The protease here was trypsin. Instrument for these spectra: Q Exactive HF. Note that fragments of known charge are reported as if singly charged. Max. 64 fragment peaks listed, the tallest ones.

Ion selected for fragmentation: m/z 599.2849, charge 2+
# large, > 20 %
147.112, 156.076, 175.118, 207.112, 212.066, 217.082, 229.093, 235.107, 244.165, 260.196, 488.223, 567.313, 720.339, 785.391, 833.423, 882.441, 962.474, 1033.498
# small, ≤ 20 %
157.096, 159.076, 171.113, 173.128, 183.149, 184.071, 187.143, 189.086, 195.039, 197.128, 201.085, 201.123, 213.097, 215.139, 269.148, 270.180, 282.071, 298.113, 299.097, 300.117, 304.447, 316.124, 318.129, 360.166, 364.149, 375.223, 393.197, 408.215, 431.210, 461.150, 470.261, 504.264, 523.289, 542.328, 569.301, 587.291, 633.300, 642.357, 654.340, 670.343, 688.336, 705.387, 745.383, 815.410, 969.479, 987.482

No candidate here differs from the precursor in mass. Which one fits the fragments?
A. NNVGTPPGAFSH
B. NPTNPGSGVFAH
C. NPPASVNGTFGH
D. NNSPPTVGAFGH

D
Series b and y, matched ions: 3 for A, 1 for B, 3 for C and 12 for D.

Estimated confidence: 0.99
Fragment matches:
y1	156.076
y2	213.097
y3	360.166
y5	488.223
y6	587.291
y7	688.336
y8	785.391
y8^2	393.197
y9	882.441
y10	969.479
b2	229.093
b3	316.124
b2-17	212.066
b3-18	298.113
b3-17	299.097
internal-PPTVGA	523.289